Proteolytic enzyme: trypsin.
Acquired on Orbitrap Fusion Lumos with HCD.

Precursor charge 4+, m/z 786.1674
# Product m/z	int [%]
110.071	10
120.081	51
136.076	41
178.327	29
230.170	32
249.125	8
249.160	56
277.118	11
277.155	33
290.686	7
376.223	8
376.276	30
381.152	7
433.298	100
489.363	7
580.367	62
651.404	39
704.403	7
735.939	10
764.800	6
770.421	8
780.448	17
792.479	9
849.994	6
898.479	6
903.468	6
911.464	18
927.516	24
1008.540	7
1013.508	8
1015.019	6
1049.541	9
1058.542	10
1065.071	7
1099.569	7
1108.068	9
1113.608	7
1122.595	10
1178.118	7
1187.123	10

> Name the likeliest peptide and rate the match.
IYVASVHQDLSDDDIK[TMT6plex]SVFEAFGK[TMT6plex], high

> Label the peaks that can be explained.
110.07 [imm(H)]; 120.08 [imm(F)]; 136.08 [imm(Y)]; 230.17 [whole tag]; 249.13 [FE-CO internal]; 249.16 [a2+]; 277.12 [FE internal]; 277.16 [b2+]; 290.69 [y3++]; 376.22 [b3+]; 376.28 [y1+]; 381.15 [HQD internal]; 433.30 [y2+]; 580.37 [y3+]; 651.40 [y4+]; 735.94 [y9++]; 770.42 [b7+]; 780.45 [y5+]; 792.48 [y10++]; 849.99 [y11++]; 898.48 [b8+]; 927.52 [y6+]; 1008.54 [y14++]; 1013.51 [b9+]; 1015.02 [b16++]; 1049.54 [b17-H2O++]; 1058.54 [b17++]; 1065.07 [y15++]; 1099.57 [b18-NH3++]; 1108.07 [b18++]; 1113.61 [y8+]; 1122.60 [y16++]; 1178.12 [y17-NH3++]